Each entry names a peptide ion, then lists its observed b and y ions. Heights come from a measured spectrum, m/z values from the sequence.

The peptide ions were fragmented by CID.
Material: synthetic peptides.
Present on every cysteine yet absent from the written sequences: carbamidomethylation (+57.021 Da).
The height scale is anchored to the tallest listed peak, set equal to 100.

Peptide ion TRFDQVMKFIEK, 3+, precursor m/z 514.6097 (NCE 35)
138.581/1% "y2 2+"
147.113/4% "y1"
195.123/2% "y3 2+"
203.116/2% "b3 2+"
258.156/14% "b2"
276.155/8% "y2"
324.659/7% "b5 2+"
332.705/5% "y5 2+"
374.193/8% "b6 2+"
389.239/11% "y3"
398.225/22% "y6 2+"
405.224/6% "b3"
439.713/4% "b7 2+"
447.760/7% "y7 2+"
503.761/100% "b8 2+"
520.251/40% "b4"
536.308/39% "y4"
569.302/13% "y9 2+"
577.295/25% "b9 2+"
633.837/28% "b10 2+"
642.836/16% "y10 2+"
648.310/53% "b5"
664.403/29% "y5"
698.358/47% "b11 2+"
747.378/39% "b6"
795.443/33% "y6"
878.419/32% "b7"
894.512/5% "y7"
1006.514/3% "b8"
1153.582/1% "b9"
1266.666/1% "b10"

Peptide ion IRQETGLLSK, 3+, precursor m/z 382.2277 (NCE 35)
147.113/5% "y1"
174.118/5% "y3 2+"
199.629/4% "b3 2+"
230.660/10% "y4 2+"
234.145/18% "y2"
259.171/10% "y5 2+"
264.150/24% "b4 2+"
270.192/13% "b2"
309.695/17% "y6 2+"
314.674/89% "b5 2+"
343.185/18% "b6 2+"
347.229/78% "y3"
374.216/6% "y7 2+"
398.251/7% "b3"
399.727/27% "b7 2+"
438.245/6% "y8 2+"
456.269/8% "b8 2+"
460.313/23% "y4"
516.296/19% "y9 2+"
517.334/100% "y5"
527.294/16% "b4"
618.382/17% "y6"
628.341/9% "b5"
685.363/13% "b6"
747.425/1% "y7"
798.447/3% "b7"
911.531/1% "b8"

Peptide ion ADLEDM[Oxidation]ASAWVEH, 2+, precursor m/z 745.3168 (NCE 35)
285.119/9% "y2"
300.155/7% "b3"
384.188/54% "y3"
400.190/1% "y7 2+"
429.198/12% "b4"
473.708/2% "y8 2+"
531.221/15% "y9 2+"
544.225/12% "b5"
570.267/100% "y4"
595.743/6% "y10 2+"
641.304/57% "y5"
652.285/82% "y11 2+"
691.260/28% "b6"
709.798/5% "y12 2+"
728.336/67% "y6"
762.297/29% "b7"
799.373/53% "y7"
849.329/26% "b8"
920.367/48% "b9"
946.409/37% "y8"
1061.436/81% "y9"
1106.446/56% "b10"
1190.478/23% "y10"
1205.514/17% "b11"
1303.562/2% "y11"
1334.557/9% "b12"
1418.589/1% "y12"

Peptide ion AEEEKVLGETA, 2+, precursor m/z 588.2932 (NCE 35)
191.103/17% "y2"
201.087/9% "b2"
320.145/2% "y3"
330.130/4% "b3"
359.211/53% "y7 2+"
377.167/15% "y4"
400.213/1% "b7 2+"
428.724/1% "b8 2+"
459.172/9% "b4"
488.253/7% "y9 2+"
490.251/17% "y5"
493.245/5% "b9 2+"
543.769/58% "b10 2+"
552.775/2% "y10 2+"
686.336/19% "b6"
717.414/8% "y7"
799.420/100% "b7"
846.457/9% "y8"
856.441/8% "b8"
975.499/23% "y9"
985.484/48% "b9"
1086.531/1% "b10"

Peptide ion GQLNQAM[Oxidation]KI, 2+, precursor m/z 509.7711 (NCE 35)
186.087/56% "b2"
260.197/64% "y2"
299.171/35% "b3"
303.668/1% "y5 2+"
407.232/28% "y3"
413.214/15% "b4"
417.231/39% "y7 2+"
444.224/40% "b8 2+"
478.269/69% "y4"
481.260/17% "y8 2+"
541.273/20% "b5"
606.328/21% "y5"
612.310/12% "b6"
720.371/100% "y6"
759.345/62% "b7"
833.455/77% "y7"
887.440/14% "b8"
961.514/1% "y8"

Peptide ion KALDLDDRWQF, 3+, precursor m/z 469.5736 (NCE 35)
157.115/1% "b3 2+"
166.086/10% "y1"
200.139/1% "b2"
271.171/1% "b5 2+"
294.145/1% "y2"
313.223/1% "b3"
328.684/3% "b6 2+"
376.180/1% "y5 2+"
386.198/1% "b7 2+"
428.250/3% "b4"
433.693/1% "y6 2+"
464.248/1% "b8 2+"
480.224/1% "y3"
490.235/1% "y7 2+"
541.334/3% "b5"
547.749/1% "y8 2+"
557.288/9% "b9 2+"
604.291/1% "y9 2+"
621.317/100% "b10 2+"
636.325/1% "y4"
639.809/1% "y10 2+"
656.361/2% "b6"
751.352/1% "y5"
771.388/1% "b7"
866.379/1% "y6"
927.489/1% "b8"
1113.569/1% "b9"

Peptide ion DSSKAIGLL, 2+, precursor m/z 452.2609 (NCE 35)
132.102/14% "y1"
203.066/11% "b2"
245.119/7% "b5 2+"
245.186/7% "y2"
290.098/2% "b3"
302.207/15% "y3"
330.172/4% "b7 2+"
351.231/6% "y7 2+"
386.714/51% "b8 2+"
394.747/7% "y8 2+"
415.292/9% "y4"
418.193/4% "b4"
486.329/3% "y5"
489.230/6% "b5"
602.314/41% "b6"
614.424/8% "y6"
659.336/17% "b7"
701.456/33% "y7"
772.420/100% "b8"
788.488/1% "y8"

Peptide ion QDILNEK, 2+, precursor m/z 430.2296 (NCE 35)
147.113/5% "y1"
244.093/9% "b2"
252.145/1% "y4 2+"
276.155/24% "y2"
308.687/12% "y5 2+"
357.177/6% "b3"
366.200/1% "y6 2+"
390.198/100% "y3"
470.261/2% "b4"
503.282/73% "y4"
584.304/1% "b5"
616.366/23% "y5"
713.346/3% "b6"
731.393/4% "y6"

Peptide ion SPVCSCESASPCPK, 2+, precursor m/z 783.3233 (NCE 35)
244.166/10% "y2"
284.160/12% "b3"
404.196/8% "y3"
438.200/1% "y8 2+"
444.191/15% "b4"
501.249/72% "y4"
518.215/1% "y9 2+"
531.223/7% "b5"
561.731/1% "y10 2+"
588.281/79% "y5"
641.747/23% "y11 2+"
659.318/28% "y6"
691.254/27% "b6"
691.281/27% "y12 2+"
739.807/36% "y13 2+"
746.350/51% "y7"
820.296/17% "b7"
875.393/31% "y8"
907.328/8% "b8"
978.366/28% "b9"
1035.423/45% "y9"
1065.398/29% "b10"
1122.455/100% "y10"
1162.450/1% "b11"
1282.486/91% "y11"
1322.481/17% "b12"
1381.554/15% "y12"
1419.534/1% "b13"
1478.607/1% "y13"

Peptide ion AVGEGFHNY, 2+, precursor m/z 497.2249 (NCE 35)
171.113/14% "b2"
182.081/36% "y1"
228.134/3% "b3"
290.629/1% "y4 2+"
296.124/2% "y2"
319.140/1% "y5 2+"
349.666/1% "b7 2+"
357.177/9% "b4"
406.688/3% "b8 2+"
412.172/13% "y7 2+"
414.198/1% "b5"
433.183/8% "y3"
461.706/5% "y8 2+"
561.267/3% "b6"
580.251/4% "y4"
637.273/27% "y5"
698.326/2% "b7"
766.315/5% "y6"
812.369/4% "b8"
823.337/100% "y7"
922.405/1% "y8"

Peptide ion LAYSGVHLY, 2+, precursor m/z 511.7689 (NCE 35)
182.081/47% "y1"
185.128/26% "b2"
266.150/1% "y4 2+"
295.165/7% "y2"
338.177/4% "y6 2+"
348.192/13% "b3"
364.690/5% "b7 2+"
419.708/50% "y7 2+"
421.232/60% "b8 2+"
432.224/19% "y3"
435.224/11% "b4"
455.227/13% "y8 2+"
492.245/3% "b5"
531.293/4% "y4"
588.314/18% "y5"
591.314/9% "b6"
675.346/32% "y6"
728.373/7% "b7"
838.409/100% "y7"
841.457/41% "b8"
909.446/10% "y8"

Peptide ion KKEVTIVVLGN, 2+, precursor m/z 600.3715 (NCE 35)
190.082/3% "y2"
257.197/3% "b2"
303.166/25% "y3"
350.224/2% "b6 2+"
386.240/7% "b3"
399.758/9% "b7 2+"
402.235/17% "y4"
449.292/36% "b8 2+"
485.308/35% "b4"
501.303/18% "y5"
505.834/63% "b9 2+"
534.345/45% "b10 2+"
536.324/8% "y10 2+"
586.356/14% "b5"
614.387/3% "y6"
699.440/47% "b6"
715.435/6% "y7"
798.508/77% "b7"
814.503/4% "y8"
897.577/100% "b8"
943.546/2% "y9"
1010.661/19% "b9"
1067.682/10% "b10"
1071.641/9% "y10"

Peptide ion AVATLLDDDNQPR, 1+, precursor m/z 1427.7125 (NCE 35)
400.230/1% "y3"
456.282/1% "b5"
514.273/87% "y4"
569.366/2% "b6"
629.300/60% "y5"
684.393/3% "b7"
744.327/100% "y6"
799.420/1% "b8"
859.354/9% "y7"
914.447/2% "b9"
972.438/5% "y8"
1028.490/3% "b10"
1085.522/7% "y9"
1156.548/9% "b11"
1186.570/8% "y10"
1253.601/1% "b12"
1257.607/8% "y11"
1356.675/2% "y12"